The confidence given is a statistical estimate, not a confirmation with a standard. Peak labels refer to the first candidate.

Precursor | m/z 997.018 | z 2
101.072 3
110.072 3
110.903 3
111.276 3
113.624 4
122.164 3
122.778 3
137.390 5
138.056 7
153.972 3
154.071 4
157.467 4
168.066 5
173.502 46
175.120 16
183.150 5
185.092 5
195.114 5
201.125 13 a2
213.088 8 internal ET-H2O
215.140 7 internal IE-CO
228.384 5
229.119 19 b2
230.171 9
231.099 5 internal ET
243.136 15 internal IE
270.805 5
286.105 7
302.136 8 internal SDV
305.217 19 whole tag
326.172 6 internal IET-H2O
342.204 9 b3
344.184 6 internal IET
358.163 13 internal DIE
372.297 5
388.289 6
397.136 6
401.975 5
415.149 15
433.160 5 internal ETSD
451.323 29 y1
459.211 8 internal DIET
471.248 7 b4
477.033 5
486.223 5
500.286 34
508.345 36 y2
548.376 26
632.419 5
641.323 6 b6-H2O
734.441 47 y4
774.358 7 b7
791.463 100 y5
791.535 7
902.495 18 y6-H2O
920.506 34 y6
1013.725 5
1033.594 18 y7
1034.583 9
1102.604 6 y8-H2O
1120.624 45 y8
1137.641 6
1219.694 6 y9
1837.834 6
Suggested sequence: LDIETSDVSLEGPEGK[TMTpro]
Match confidence: secure
Not ruled out: none close
Formula: C79[13C]7H142N18[15N]2O33 | Theoretical neutral mass: 1992.0224 Da | Explained intensity: 63% | Protein: AHNAK nucleoprotein (Ahnak, E9Q616) | Position in protein: 1161-1176 | Protein's organism: Mus musculus | Observed mass: 1992.021 Da | Order not fixed by the main ion series: L1-D2, T5-D7, P13-E14

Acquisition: Sample organism: Mus musculus. Proteolysis was carried out with trypsin. Note that the data were acquired on Orbitrap Fusion with HCD fragmentation.